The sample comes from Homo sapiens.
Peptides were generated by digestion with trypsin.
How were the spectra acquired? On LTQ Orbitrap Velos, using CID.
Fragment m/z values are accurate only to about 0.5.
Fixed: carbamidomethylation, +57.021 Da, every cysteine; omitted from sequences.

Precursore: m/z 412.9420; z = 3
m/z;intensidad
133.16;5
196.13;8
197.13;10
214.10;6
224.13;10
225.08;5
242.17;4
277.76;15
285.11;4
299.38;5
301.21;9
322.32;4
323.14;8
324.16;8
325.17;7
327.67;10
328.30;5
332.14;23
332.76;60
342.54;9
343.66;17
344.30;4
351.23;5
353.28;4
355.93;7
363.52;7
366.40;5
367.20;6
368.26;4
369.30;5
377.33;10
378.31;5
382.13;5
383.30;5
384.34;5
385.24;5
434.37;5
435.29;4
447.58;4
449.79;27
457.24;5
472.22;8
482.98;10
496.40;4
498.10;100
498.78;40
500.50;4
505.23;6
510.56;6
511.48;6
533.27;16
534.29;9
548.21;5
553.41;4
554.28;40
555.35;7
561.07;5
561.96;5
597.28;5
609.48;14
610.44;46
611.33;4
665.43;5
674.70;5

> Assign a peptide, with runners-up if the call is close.
QLPLVK[Label:2H(4)]PYLR[Label:13C(6)] [secure]

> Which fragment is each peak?
224.13 b2-H2O+, 242.17 b2+, 277.76 y4++, 332.76 y8+++, 342.54 b6++, 343.66 y5++, 449.79 y7++, 457.24 y3+, 472.22 b8++, 498.10 y8++, 533.27 b5-H2O+, 554.28 y4+, 555.35 y4+ isotope

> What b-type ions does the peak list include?
b2, b6 and b8.